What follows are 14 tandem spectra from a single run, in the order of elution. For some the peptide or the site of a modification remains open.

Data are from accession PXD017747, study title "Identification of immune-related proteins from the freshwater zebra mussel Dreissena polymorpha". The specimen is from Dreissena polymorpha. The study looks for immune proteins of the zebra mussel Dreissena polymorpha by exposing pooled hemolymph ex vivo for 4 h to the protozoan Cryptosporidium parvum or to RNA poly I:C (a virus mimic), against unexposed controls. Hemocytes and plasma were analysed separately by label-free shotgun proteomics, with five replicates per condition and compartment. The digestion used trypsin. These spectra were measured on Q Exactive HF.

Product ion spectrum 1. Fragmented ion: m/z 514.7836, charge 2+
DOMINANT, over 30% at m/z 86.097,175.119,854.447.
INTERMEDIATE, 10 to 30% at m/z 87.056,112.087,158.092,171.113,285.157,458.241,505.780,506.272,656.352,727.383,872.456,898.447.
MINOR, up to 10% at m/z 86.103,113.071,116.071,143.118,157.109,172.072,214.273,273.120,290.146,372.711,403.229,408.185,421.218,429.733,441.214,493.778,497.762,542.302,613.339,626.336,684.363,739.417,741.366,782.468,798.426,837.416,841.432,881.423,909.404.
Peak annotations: imm(L/I) = 86.097, imm(N) = 87.056, imm(R-NH3) = 112.087, a2 = 143.118, y1-H2O = 157.109, y1-NH3 = 158.092, b2 = 171.113, internal GN = 172.072, y1 = 175.119, y2-NH3 = 273.120, b3 = 285.157, y2 = 290.146, y6²⁺ = 372.711, y3 = 403.229, y7-NH3²⁺ = 421.218, y7²⁺ = 429.733, y8²⁺ = 458.241, precursor-H2O²⁺ = 505.780, precursor-NH3²⁺ = 506.272, y4-NH3 = 542.302, b6 = 626.336, y5-NH3 = 656.352, y6-NH3 = 727.383, b7 = 739.417, b8-NH3 = 837.416, y7-NH3 = 841.432, b8 = 854.447, y8-NH3 = 898.447
Rank 1: LGNANRLN(+0.98)R
Confidence: near certain, 99%
Elemental formula: C41H73N17O14

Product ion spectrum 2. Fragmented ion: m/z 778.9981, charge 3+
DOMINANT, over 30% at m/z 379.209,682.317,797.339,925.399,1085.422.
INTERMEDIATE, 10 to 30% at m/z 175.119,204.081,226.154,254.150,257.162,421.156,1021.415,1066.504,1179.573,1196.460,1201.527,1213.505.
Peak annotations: y1 = 175.119, a2 = 204.081, internal KP = 226.154, internal PGV = 254.150, y3 = 379.209, internal PC(+57.02)Y = 421.156, y6 = 682.317, y7 = 797.339, y8 = 925.399, b9 = 1021.415, y9 = 1085.422, y10-NH3 = 1196.460, y10 = 1213.505
Rank 1: C(+57.02)ASKPC(+57.02)YPGVQC(+57.02)QDTSDGFR picked at isotope +2
Confidence: very likely, 90%
Elemental formula: C95H145N29O34S3

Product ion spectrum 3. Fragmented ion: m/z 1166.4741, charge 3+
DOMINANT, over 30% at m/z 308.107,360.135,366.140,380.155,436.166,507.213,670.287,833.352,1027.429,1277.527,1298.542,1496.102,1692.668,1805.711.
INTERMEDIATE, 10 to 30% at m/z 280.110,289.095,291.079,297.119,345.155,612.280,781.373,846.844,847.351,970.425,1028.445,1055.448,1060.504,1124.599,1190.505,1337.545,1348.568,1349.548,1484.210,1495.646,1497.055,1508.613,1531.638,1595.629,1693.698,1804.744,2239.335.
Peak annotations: a2 = 280.110, internal C(+57.02)Q = 289.095, b2 = 308.107, internal C(+57.02)QA = 360.135, b3 = 436.166, y5 = 670.287, y6 = 833.352, y14²⁺ = 846.844, y14²⁺ iso1 = 847.351, y7 = 970.425, y8 = 1027.429, b9 = 1060.504, y9 = 1190.505, y10 = 1277.527, y11 = 1348.568, b25²⁺ = 1496.102, y12 = 1508.613, y26²⁺ = 1531.638, y13 = 1595.629, y14 = 1692.668, b15 = 1805.711
Rank 1: FC(+57.02)QAPSNVRPC(+57.02)EDEN(+0.98)PSC(+57.02)ASYGHYYC(+57.02)EAK
Confidence: very likely, 90%
Next best: FC(+57.02)QAPSNVRPC(+57.02)EDENPSC(+57.02)ASYGHYYC(+57.02)EAK picked at isotope +1 - long shot, 5%
Either deamidation, or the instrument picked a heavier isotope.
Elemental formula: C146H209N41O52S4

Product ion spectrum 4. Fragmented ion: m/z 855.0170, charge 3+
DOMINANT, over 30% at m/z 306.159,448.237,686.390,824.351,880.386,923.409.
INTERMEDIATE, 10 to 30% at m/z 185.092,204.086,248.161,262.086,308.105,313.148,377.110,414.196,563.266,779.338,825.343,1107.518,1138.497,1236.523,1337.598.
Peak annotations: y2 = 248.161, b2 = 308.105, internal PTN = 313.148, internal TC(+57.02)D = 377.110, internal QTPS = 414.196, y4 = 448.237, y5 = 563.266, y7 = 824.351, y8 = 923.409, y10 = 1138.497
Rank 1: FC(+57.02)TC(+57.02)DEQTPSPTNTVTC(+57.02)DAETK picked at isotope +1
Confidence: toss-up, 60%
Next best: FC(+57.02)TC(+57.02)DEQTPSPTN(+0.98)TVTC(+57.02)DAETK - long shot, 20%; FC(+57.02)TC(+57.02)DEQ(+0.98)TPSPTNTVTC(+57.02)DAETK - long shot, 10%
Either deamidation, or the instrument picked a heavier isotope.

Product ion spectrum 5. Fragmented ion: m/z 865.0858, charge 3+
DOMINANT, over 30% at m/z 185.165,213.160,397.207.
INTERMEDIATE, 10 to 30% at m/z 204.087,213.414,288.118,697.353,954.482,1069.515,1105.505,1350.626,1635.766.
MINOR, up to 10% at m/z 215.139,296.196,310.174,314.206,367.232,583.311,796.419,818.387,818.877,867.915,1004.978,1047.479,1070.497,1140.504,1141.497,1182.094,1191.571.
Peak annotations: a2 = 185.165, b2 = 213.160, internal IT = 215.139, internal TAD = 288.118, b3-H2O = 296.196, y2 = 310.174, b3 = 314.206, b4-H2O = 367.232, y3 = 397.207, y5 = 583.311, y6 = 697.353, y7 = 796.419, y16²⁺ = 818.387, y17²⁺ = 867.915, y9 = 954.482, y21²⁺ = 1047.479, y10 = 1069.515, y23²⁺ = 1140.504, y13 = 1350.626, y16 = 1635.766
Rank 1: VITADSGNTVGDLSGHN(+0.98)GTVNSVSYK
Confidence: near certain, 99%
Elemental formula: C108H173N31O43

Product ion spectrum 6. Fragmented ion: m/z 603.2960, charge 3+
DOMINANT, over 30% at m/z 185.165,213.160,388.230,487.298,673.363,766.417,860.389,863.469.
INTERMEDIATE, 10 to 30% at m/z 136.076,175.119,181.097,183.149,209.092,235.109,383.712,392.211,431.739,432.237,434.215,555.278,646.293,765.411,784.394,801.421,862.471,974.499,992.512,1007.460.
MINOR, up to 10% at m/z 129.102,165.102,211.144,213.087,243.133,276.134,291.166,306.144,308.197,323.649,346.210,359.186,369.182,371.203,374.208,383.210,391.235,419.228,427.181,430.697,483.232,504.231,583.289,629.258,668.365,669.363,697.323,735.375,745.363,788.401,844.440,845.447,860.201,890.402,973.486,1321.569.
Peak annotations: imm(Y) = 136.076, y1 = 175.119, internal PD = 213.087, internal FQ = 276.134, b5²⁺ = 323.649, y4-NH3 = 371.203, y4 = 388.230, y8-H2O²⁺ = 392.211, internal PDVD = 427.181, b7²⁺ = 430.697, b3 = 434.215, internal NRPD = 483.232, y5 = 487.298, b8²⁺ = 504.231, b5 = 646.293, y7 = 673.363, b6 = 745.363, y8-NH3 = 784.394, y8 = 801.421, b7 = 860.389, b8 = 1007.460, b11 = 1321.569
Rank 1: YNRPDVDFQADVGGVR
Confidence: likely, 75%
Next best: another sequence or form - long shot, 25%

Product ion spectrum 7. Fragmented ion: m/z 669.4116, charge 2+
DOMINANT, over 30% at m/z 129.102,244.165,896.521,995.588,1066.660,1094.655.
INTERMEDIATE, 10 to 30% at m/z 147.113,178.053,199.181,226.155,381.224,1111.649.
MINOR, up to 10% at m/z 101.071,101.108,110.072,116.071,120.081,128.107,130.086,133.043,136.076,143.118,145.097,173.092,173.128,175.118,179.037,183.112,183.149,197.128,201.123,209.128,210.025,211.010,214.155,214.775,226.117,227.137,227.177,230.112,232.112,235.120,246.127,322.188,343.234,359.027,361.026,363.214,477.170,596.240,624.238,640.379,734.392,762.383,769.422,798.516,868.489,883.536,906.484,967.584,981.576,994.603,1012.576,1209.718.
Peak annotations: nothing assigned
Rank 1: none found

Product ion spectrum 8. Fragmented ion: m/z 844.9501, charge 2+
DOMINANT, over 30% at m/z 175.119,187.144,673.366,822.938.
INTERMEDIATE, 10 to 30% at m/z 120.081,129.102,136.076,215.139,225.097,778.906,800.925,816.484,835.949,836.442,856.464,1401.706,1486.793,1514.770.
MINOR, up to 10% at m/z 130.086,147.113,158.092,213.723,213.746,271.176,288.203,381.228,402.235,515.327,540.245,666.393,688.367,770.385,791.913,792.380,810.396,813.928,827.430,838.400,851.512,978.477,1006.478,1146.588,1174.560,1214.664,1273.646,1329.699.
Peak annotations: y1-NH3 = 158.092, y1 = 175.119, a2 = 187.144, b2 = 215.139, y2-NH3 = 271.176, y2 = 288.203, y4 = 515.327, y6-NH3 = 666.393, a8 = 810.396, precursor-H2O²⁺ = 835.949, precursor-NH3²⁺ = 836.442, b8 = 838.400, y8 = 851.512, b10 = 1006.478, b12 = 1174.560, b13 = 1273.646, b14 = 1401.706, a15 = 1486.793, b15 = 1514.770
Rank 1: TIENTGTVPAPAVQIR with a sodium ion in place of a proton (+21.982 Da); the site is not settled
Confidence: long shot, 30%
Next best: another sequence or form - likely, 70%

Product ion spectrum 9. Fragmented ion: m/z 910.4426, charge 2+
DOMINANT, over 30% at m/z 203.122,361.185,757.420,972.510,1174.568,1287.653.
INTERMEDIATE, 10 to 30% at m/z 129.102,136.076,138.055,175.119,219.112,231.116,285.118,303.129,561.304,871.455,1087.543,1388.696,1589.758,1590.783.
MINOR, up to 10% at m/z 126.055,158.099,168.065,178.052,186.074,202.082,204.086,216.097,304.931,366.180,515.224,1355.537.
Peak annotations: y1 = 175.119, internal NT = 216.097, b5-H2O = 515.224, y5 = 561.304, y7 = 757.420, y8 = 871.455, y9 = 972.510, y10 = 1087.543, y11 = 1174.568, y12 = 1287.653, y13 = 1388.696
Rank 1: M(+15.99)VANTLSDTNPVSVGE(+14.02)R
Confidence: toss-up, 45%
Next best: another sequence or form - toss-up, 55%

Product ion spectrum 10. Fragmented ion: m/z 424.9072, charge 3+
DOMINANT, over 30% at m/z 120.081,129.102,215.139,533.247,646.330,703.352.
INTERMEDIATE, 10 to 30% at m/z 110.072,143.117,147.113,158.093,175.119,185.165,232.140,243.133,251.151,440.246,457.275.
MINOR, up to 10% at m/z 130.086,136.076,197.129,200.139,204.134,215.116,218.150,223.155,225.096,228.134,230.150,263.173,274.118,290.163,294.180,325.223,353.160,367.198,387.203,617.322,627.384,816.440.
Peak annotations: imm(F) = 120.081, y1-NH3 = 158.093, y1 = 175.119, internal IN-CO = 200.139, y2-NH3 = 215.116, internal IN = 228.134, b2 = 230.150, y2 = 232.140, b3-H2O = 325.223, b4-NH3 = 440.246, b4 = 457.275, y5 = 533.247, b6 = 627.384, y6 = 646.330, y7 = 703.352, y8 = 816.440
Rank 1: TKINIGIN(-17.03)GFGR
Confidence: likely, 70%
Next best: another sequence or form - long shot, 30%

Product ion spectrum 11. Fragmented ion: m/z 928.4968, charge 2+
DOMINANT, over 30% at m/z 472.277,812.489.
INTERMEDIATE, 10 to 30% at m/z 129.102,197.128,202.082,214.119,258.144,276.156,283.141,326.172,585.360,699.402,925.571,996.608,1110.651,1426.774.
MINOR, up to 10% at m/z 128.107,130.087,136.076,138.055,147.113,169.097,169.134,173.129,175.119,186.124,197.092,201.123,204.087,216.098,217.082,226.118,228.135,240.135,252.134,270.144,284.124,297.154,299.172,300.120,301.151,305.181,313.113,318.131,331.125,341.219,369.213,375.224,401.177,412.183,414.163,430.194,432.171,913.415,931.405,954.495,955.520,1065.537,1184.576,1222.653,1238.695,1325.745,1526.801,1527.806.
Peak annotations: nothing assigned
Rank 1: no peptide assigned

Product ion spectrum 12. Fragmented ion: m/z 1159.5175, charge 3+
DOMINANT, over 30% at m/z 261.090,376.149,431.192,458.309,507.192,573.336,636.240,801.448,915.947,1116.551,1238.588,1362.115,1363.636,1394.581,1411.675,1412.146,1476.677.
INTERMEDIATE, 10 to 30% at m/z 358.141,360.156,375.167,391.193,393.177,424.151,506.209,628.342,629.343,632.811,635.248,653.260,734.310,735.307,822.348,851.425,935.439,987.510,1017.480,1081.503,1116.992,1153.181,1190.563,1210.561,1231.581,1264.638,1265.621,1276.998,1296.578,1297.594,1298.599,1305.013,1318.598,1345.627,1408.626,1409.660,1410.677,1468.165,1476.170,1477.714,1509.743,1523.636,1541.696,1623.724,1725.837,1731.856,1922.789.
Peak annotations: internal ME = 261.090, b3-H2O = 375.167, b3-NH3 = 376.149, b3 = 393.177, internal YME = 424.151, y4 = 458.309, b4-H2O = 506.209, b4-NH3 = 507.192, y5 = 573.336, b5-H2O = 635.248, b5-NH3 = 636.240, b5 = 653.260, b6-NH3 = 735.307, y7 = 801.448, y15²⁺ = 851.425, y16²⁺ = 915.947, y9 = 987.510, y10 = 1116.551, precursor-NH3³⁺ = 1153.181, y11 = 1231.581, y22²⁺ = 1238.588, y23²⁺ = 1318.598, y12 = 1345.627, y24²⁺ = 1362.115, y26²⁺ = 1476.170, y26²⁺ iso1 = 1476.677, y27²⁺ = 1541.696
Rank 1: QTYMEVSC(+57.02)PFAQSDERTVNDEADIDDIVAR picked at isotope +2
Confidence: near certain, 99%
Elemental formula: C144H224N40O56S2

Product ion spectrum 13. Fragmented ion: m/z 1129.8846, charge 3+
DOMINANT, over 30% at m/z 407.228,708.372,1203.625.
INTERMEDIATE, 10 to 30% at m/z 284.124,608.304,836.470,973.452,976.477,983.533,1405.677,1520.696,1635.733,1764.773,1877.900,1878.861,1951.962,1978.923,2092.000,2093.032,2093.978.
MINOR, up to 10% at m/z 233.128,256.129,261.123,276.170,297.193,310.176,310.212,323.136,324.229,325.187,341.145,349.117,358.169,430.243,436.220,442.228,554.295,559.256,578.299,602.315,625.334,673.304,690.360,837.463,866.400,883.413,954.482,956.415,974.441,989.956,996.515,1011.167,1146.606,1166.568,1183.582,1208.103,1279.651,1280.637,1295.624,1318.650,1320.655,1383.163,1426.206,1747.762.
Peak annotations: internal PY-CO = 233.128, internal PY = 261.123, internal FK = 276.170, b2-NH3 = 284.124, y2 = 310.176, internal PLL = 324.229, internal NPL = 325.187, b3-NH3 = 341.145, internal SM(+15.99)N = 349.117, b3 = 358.169, y3 = 407.228, internal FKPG = 430.243, y4 = 554.295, y10²⁺ = 602.315, b6-NH3 = 608.304, b6 = 625.334, y6 = 708.372, y7 = 836.470, b9-NH3 = 956.415, b9 = 973.452, y8 = 983.533, y17²⁺ = 989.956, y9 = 1146.606, b11-NH3 = 1166.568, b11 = 1183.582, y10 = 1203.625, y21²⁺ = 1208.103, b12-NH3 = 1279.651, y11 = 1318.650, y12 = 1405.677, y13 = 1520.696, y14 = 1635.733, y15-NH3 = 1747.762, y15 = 1764.773, y17 = 1978.923, y18 = 2092.000
Rank 1: (+43.01)-KEGPGLSM(+15.99)NPLLLTLEDDSDGYFKPGFPYK
Confidence: very likely, 90%
Elemental formula: C154H231N35O49S

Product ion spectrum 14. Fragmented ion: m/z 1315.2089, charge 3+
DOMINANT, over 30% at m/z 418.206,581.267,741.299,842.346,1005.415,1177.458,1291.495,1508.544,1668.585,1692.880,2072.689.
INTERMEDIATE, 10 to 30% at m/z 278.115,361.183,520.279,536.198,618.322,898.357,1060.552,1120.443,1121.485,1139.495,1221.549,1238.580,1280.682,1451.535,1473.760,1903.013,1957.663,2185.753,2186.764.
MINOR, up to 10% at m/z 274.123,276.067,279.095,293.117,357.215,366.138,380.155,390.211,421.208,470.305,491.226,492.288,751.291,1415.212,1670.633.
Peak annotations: internal DC(+57.02) = 276.067, b2 = 279.095, internal SGLV = 357.215, y3 = 361.183, y4 = 418.206, internal YSGL = 421.208, internal SQFQ = 491.226, b5 = 536.198, y5 = 581.267, y6 = 741.299, b7 = 751.291, y7 = 842.346, b8 = 898.357, y8 = 1005.415, y9 = 1120.443, b10-H2O = 1121.485, b10 = 1139.495, y10 = 1177.458, b11-NH3 = 1221.549, b11 = 1238.580, y11 = 1291.495, y12 = 1451.535, y13 = 1508.544, y14 = 1668.585, y16 = 1957.663, y17 = 2072.689, y18 = 2185.753, y18 iso1 = 2186.764
Rank 1: DYEGASQFQLVYSGLVLDC(+57.02)EC(+57.02)GC(+57.02)NGDYTC(+57.02)YGEGR picked at isotope +1
Confidence: near certain, 99%
Elemental formula: C165H240N44O61S4